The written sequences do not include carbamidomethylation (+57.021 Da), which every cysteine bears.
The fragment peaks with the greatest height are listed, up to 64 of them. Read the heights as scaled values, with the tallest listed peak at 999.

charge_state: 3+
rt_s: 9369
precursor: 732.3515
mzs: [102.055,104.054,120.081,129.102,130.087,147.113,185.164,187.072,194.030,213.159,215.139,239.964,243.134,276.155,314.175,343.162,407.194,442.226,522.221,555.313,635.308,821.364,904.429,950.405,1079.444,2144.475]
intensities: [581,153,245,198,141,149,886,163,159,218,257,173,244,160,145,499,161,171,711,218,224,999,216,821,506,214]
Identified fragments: Imm-E = 102.055, Imm-M = 104.054, Imm-F = 120.081, y1-H2O = 129.102, y1-NH3 = 130.087, y1 = 147.113, a2 = 185.164, int EG = 187.072, b2 = 213.159, int LE-CO = 215.139, int LE = 243.134, y2 = 276.155, int IND = 343.162, y3 = 407.194, b4 = 442.226, y4 = 522.221, b5 = 555.313, y5 = 635.308, y7 = 821.364, b8 = 904.429, y8 = 950.405, y9 = 1079.444
Assignment: VINDLFSDVLEEGELDMEK (near certain, 99%)
PTMs: none
Theoretical neutral mass: 2194.0351 Da
Error: -1.1 ppm
Explained intensity: 92%
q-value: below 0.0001
Source protein: Anillin (ANLN, Q9NQW6)
Protein positions: 564-582
Organism: Homo sapiens
Precursor neutral mass: 2194.033 Da
Order not shown by the fragments: V1-I2, N3-D4, F6-D8, V9-L10, G13-E14

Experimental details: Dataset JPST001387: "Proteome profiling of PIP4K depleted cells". Organism(s): Homo sapiens. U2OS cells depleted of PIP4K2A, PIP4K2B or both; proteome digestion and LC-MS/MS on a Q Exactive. Sample conditions: strain: U2OS; material: cells. Cleaved with trypsin. The peptides were measured on Q Exactive.